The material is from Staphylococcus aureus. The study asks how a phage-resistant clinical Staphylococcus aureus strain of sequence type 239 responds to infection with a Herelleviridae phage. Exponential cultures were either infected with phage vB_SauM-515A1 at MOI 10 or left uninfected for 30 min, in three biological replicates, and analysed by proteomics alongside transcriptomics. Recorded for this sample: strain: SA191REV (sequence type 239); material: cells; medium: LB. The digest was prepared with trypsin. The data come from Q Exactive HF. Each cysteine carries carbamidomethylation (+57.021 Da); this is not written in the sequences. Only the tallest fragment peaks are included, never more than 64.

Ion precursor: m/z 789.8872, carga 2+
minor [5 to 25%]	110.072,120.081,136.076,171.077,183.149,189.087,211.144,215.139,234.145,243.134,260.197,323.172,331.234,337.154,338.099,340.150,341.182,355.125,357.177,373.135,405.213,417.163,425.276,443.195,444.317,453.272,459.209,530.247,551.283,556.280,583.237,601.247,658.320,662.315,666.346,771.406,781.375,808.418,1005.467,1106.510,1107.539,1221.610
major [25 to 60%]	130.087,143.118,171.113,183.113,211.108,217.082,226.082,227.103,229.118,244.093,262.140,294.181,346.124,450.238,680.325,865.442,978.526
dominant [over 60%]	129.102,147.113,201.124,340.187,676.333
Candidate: EVENELGKEEQFK (near certain, 99%)
Modifications: none
Elemental formula: C68H107N17O26
Calculated mass: 1577.7573 Da
Error: +1.6 ppm
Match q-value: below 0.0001
Protein's organism: Staphylococcus aureus
Order not shown by the fragments: E1-V2, N4-E5, E10-Q11
Peaks accounted for:
y1+ 147.113
y2+ 294.181
y4+ 551.283
y5+ 680.325
y6+ 808.418
y7+ 865.442
y8+ 978.526
y10+ 1221.610
b2+ 229.118
b5+ 601.247
y1-H2O+ 129.102
y1-NH3+ 130.087
y3-NH3+ 405.213
y5-H2O+ 662.315
b2-H2O+ 211.108
b3-H2O+ 340.150
b5-H2O+ 583.237
a2+ 201.124
prec-NH3++ 781.375
ENE-H2O internal 355.125
NEL internal 357.177
ENE internal 373.135
F immonium 120.081